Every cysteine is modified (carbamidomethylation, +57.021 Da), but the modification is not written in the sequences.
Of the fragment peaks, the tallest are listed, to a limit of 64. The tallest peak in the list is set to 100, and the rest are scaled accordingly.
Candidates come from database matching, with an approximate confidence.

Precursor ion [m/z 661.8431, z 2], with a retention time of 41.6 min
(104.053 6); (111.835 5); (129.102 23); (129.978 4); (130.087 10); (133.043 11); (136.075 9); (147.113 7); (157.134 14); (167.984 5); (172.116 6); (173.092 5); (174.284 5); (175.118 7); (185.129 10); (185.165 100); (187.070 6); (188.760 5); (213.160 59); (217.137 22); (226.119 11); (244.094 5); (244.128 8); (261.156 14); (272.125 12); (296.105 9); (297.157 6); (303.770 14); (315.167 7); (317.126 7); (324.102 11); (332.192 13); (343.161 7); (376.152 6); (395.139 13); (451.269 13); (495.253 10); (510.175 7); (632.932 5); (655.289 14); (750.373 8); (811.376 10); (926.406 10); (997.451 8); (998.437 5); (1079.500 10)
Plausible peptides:
  LVLADGVCYANK	99%
Mods: only the fixed ones; Chemical formula: C58H95N15O18S; Precursor mass error: +1.2 ppm; Backbone bonds with an ion: 9 of 11; Protein match: Granny smith, isoform F (grsm, A0A0C4FEI8); Protein's organism: Drosophila melanogaster; Order not shown by the fragments: L1-V2, G6-V7
Fragment annotation: 129.102 (y1-H2O); 130.087 (y1-NH3); 133.043 (imm(C(cam))); 136.075 (imm(Y)); 147.113 (y1); 157.134 (internal-LA-CO); 185.129 (internal-LA); 185.165 (a2); 187.070 (internal-AD); 213.160 (b2); 244.094 (internal-ADG); 244.128 (y2-NH3); 261.156 (y2); 272.125 (internal-DGV); 296.105 (internal-CY-CO); 315.167 (y3-NH3); 317.126 (internal-GVC); 324.102 (internal-CY); 332.192 (y3); 343.161 (internal-ADGV); 395.139 (internal-CYA); 495.253 (y4); 655.289 (y5); 811.376 (y7); 926.406 (y8); 997.451 (y9)

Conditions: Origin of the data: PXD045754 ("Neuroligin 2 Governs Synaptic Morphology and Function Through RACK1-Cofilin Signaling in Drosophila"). The sample was obtained from Drosophila melanogaster. Recorded for this sample: extract: affinity pull-down. Enzyme: trypsin. MS/MS on Q Exactive, fragmentation by HCD.